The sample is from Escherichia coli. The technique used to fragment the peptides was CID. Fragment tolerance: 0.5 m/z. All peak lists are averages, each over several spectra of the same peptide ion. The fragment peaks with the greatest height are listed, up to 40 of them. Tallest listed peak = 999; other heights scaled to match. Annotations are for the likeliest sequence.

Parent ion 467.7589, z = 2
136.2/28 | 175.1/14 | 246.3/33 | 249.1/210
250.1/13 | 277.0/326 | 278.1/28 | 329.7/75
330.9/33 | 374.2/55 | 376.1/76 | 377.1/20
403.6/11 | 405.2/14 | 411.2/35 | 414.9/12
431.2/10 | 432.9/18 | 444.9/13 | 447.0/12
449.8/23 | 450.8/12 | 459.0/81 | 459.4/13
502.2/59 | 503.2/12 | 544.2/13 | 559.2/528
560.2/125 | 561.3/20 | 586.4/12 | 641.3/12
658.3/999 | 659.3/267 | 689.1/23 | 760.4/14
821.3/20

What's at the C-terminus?
R, that is, arginine.

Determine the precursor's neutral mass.
By the relation M = (m/z − 1.00728) × 2, M is 933.503 Da.

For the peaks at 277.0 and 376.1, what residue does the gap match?
Delta = 99.1; match: valine (V) (residue mass 99.1).

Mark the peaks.
246.3 y2 +AR; 374.2 y3 +Q; 502.2 y4 +Q; 559.2 y5 +G; 658.3 y6 +V; 329.7 y6^2; 821.3 y7 +Y; 411.2 y7^2; 277.0 b2 +LY; 376.1 b3 +V; 689.1 b6 +GQQ; 249.1 a2; 459.0 prec-18^2; 136.2 imm. Y; 377.1 b3 13C; 503.2 y4 13C; 560.2 y5 13C; 659.3 y6 13C

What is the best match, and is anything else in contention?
{"LYVGQQAR": "high, 99%"}